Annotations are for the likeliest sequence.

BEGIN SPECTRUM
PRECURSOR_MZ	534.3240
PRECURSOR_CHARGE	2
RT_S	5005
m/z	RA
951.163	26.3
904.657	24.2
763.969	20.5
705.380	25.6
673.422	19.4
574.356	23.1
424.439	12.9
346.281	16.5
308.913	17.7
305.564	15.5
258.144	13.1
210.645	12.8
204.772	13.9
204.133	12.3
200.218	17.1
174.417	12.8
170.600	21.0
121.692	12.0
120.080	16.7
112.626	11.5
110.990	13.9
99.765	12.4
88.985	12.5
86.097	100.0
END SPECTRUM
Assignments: y2 +GK 204.133, y6 574.356, y7 +V 673.422, int SGL 258.144, imm L/I 86.097
Proposed peptide: [Gln->pyro-Glu]-QIGLVSGLLGK (prob. 90%)
Formula: C49H86N12O14
Theoretical neutral mass: 1066.6386 Da
Error: -4.9 ppm
Matched intensity: 35%
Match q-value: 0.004
Protein: Serine/threonine kinase (A0A3Q0KQ72)
Location: 1414-1424
Observed mass: 1066.633 Da

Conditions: This sample is of Schistosoma mansoni origin. Sample conditions: material: esophageal fragment of adult worm; time: adult, 45 days after mouse infection. Protein digestion was performed with trypsin. Data acquired on Q Exactive HF.